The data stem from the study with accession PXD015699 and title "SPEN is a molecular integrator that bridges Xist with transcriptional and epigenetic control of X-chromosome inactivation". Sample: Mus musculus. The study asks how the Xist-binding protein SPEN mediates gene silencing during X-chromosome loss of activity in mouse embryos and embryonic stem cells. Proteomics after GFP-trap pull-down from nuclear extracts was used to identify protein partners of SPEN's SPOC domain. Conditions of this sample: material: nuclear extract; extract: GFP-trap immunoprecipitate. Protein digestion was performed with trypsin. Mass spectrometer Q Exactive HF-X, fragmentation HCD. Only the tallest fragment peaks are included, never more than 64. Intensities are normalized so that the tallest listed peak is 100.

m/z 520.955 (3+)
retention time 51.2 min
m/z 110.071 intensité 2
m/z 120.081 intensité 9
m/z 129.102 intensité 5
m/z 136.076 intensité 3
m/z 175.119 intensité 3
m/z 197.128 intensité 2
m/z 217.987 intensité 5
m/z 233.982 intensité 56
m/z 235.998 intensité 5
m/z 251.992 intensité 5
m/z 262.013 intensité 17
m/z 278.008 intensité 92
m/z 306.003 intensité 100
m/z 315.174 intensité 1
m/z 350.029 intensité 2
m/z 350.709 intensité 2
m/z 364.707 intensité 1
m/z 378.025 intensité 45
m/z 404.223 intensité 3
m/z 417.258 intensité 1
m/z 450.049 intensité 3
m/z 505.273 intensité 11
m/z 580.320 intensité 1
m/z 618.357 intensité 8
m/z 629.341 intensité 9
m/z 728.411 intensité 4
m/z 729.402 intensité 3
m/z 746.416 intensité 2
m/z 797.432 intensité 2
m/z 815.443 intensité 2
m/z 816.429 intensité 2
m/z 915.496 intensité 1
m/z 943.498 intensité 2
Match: FLRPDVSQLTQTR - secure
Mods: none
Formula: C68H113N21O21
Calculated monoisotopic mass: 1559.8420 Da
Explained intensity: 15%
Backbone bonds with an ion: 8 of 12
Protein match: Dead end protein homolog 1 (Dnd1, Q6VY05)
Organism: Mus musculus
Residues whose order the peaks leave open: F1-R3, P4-D5, Q11-T12
Marked peaks:
120.081: Imm-F
175.119: y1
315.174: b5++
364.707: b6++
404.223: y3
417.258: b3
505.273: y4
618.357: y5
629.341: b5
728.411: b6
746.416: y6
797.432: b7-H2O
815.443: b7
816.429: y7-NH3
915.496: y8-NH3
943.498: b8